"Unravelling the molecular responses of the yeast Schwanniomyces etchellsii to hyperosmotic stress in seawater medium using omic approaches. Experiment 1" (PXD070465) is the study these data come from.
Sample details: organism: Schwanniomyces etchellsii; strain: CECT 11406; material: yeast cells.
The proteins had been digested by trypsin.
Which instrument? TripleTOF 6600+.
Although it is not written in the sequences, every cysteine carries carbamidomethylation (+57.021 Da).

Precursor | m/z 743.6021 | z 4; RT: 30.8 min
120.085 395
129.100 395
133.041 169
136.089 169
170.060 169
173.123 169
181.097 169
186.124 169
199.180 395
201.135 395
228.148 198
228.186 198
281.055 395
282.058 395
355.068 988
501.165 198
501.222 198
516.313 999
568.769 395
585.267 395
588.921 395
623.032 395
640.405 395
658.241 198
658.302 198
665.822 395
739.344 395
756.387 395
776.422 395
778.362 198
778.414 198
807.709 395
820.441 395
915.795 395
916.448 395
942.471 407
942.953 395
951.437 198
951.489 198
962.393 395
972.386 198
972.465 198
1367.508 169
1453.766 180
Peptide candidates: {"QKDEEELSEEDQHLKDELEMLVER": 0.60}
Peak identities: 501.222 is b4+ | 516.313 is y4+ | 739.344 is p-NH3++++ | 756.387 is y12++ | 820.441 is y13++ | 942.471 is y15++